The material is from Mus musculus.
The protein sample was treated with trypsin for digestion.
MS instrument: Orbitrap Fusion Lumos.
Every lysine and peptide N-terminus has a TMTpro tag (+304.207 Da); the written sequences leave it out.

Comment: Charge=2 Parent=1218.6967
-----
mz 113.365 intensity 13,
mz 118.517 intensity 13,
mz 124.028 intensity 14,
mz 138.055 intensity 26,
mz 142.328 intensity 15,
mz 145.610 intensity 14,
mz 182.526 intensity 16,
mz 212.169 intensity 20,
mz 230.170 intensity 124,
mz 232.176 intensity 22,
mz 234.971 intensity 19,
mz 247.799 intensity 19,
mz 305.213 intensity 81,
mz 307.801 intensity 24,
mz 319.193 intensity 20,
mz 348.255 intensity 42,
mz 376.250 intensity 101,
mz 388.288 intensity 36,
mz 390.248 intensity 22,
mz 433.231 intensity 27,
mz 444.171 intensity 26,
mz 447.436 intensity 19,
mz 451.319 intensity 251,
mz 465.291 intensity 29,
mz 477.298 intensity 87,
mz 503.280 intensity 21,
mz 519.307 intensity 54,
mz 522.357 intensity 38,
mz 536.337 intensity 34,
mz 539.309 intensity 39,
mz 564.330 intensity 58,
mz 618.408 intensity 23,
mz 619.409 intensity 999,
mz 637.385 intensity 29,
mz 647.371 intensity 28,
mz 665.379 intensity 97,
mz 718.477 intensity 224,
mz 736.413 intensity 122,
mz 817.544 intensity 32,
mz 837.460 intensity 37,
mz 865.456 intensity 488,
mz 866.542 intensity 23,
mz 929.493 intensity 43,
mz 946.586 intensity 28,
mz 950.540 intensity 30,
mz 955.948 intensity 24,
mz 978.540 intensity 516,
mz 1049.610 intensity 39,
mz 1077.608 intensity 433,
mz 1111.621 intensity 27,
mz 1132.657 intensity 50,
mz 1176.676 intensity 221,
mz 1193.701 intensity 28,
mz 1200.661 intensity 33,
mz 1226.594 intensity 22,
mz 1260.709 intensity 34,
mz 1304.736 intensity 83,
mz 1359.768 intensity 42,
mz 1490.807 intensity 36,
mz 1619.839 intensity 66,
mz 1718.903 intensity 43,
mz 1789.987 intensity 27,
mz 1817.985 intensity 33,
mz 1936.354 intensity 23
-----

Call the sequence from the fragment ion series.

For the precursor at m/z 1218.6967 in charge state 2+, the neutral mass is 2435.379 Da.

Stepping through the y ions from the C-terminus, beginning from water plus a proton (19.018):
y1 451.319: +432.301 = K(+304.21)
y2 522.357: +71.038 = A
y3 619.409: +97.052 = P
y4 718.477: +99.068 = V
y5 817.544: +99.067 = V
y6 946.586: +129.042 = E
y ion 1132.657: +186.071 = a gap, perhaps W, or A + D, or E + G
y ion 1260.709: +128.052 = Q
y ion 1359.768: +99.059 = V
Last y -> MH+ (whole peptide): 1076.62 = unidentified residues

b ions: N-terminus first, starting mass one proton (1.007):
b1 376.250: +375.243 = A with the terminal +304.21
b2 477.298: +101.048 = T
b3 564.330: +87.032 = S
b4 665.379: +101.049 = T
b5 736.413: +71.034 = A
b6 865.456: +129.043 = E
b7 978.540: +113.084 = L/I
b8 1077.608: +99.068 = V
b9 1176.676: +99.068 = V
b10 1304.736: +128.060 = Q
b ion 1490.807: +186.071 = a gap, perhaps W, or A + D, or E + G
b ion 1619.839: +129.032 = E
b ion 1718.903: +99.064 = V
b ion 1817.985: +99.082 = V
From the last b ion up to MH+ less water: 600.39 = unidentified residues

These singly charged ions give only part of the sequence: ATSTAELVVQ<186.071>EVVPAK. Leu and Ile weigh the same, so both are written L.

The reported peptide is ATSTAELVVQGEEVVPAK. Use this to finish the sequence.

186.071 = GE (calculated 186.064)
Calculated mass 2435.377 Da; observed 2435.379 Da.

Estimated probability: 0.99
What each peak is:
* 451.319 = y1 +K
* 522.357 = y2 +A
* 619.409 = y3 +P
* 718.477 = y4 +V
* 817.544 = y5 +V
* 946.586 = y6 +E
* 1132.657 = y8 +GE
* 1260.709 = y9 +Q
* 1359.768 = y10 +V
* 376.250 = b1 +A
* 477.298 = b2 +T
* 564.330 = b3 +S
* 665.379 = b4 +T
* 736.413 = b5 +A
* 865.456 = b6 +E
* 978.540 = b7 +L
* 1077.608 = b8 +V
* 1176.676 = b9 +V
* 1304.736 = b10 +Q
* 1490.807 = b12 +GE
* 1619.839 = b13 +E
* 1718.903 = b14 +V
* 1817.985 = b15 +V
* 647.371 = b4-H2O
* 348.255 = a1
* 536.337 = a3
* 637.385 = a4
* 837.460 = a6
* 950.540 = a7
* 1049.610 = a8
* 1789.987 = a15
* 444.171 = int. QGEE
* 305.213 = whole tag